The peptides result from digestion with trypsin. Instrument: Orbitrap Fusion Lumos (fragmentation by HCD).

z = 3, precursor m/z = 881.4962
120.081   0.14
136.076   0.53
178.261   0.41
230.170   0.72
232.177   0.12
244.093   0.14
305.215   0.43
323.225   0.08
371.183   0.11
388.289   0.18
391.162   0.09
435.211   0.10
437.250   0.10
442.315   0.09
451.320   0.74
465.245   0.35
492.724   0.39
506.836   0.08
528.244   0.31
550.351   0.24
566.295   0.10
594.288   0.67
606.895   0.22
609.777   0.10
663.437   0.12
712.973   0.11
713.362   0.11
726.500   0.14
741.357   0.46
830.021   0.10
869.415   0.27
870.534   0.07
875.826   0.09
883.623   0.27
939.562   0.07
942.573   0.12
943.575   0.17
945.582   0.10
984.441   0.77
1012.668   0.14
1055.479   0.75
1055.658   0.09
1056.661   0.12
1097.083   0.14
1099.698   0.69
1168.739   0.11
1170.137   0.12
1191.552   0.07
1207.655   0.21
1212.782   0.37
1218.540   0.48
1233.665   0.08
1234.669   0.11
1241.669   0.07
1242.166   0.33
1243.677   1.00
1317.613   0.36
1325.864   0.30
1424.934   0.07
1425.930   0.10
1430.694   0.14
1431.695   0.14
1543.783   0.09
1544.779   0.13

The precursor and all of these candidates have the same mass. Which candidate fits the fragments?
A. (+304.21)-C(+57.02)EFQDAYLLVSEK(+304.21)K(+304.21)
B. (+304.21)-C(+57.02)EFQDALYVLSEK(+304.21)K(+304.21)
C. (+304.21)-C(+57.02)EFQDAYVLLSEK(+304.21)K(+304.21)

C: (+304.21)-C(+57.02)EFQDAYVLLSEK(+304.21)K(+304.21). Ion types: b and y; matched: 18 for A, 18 for B and 24 for C.

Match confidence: 0.99
Explained peaks: imm(F) at 120.08, imm(Y) at 136.08, int(QD) at 244.09, whole tag at 305.22, int(FQD) at 391.16, a1+ at 437.25, y2++ at 442.32, y1+ at 451.32, b1+ at 465.25, y3++ at 506.84, y4++ at 550.35, a2+ at 566.30, b2+ at 594.29, y5++ at 606.90, y6++ at 663.44, y7++ at 712.97, a3+ at 713.36, b3+ at 741.36, y9++ at 830.02, b4+ at 869.42, precursor-NH3+++ at 875.83, y2+ at 883.62, b5+ at 984.44, y3+ at 1012.67, b6+ at 1055.48, y4+ at 1099.70, y5+ at 1212.78, b7+ at 1218.54, b8+ at 1317.61, y6+ at 1325.86, y7+ at 1424.93, y7+ M+1 at 1425.93, b9+ at 1430.69, b9+ M+1 at 1431.70, b10+ at 1543.78, b10+ M+1 at 1544.78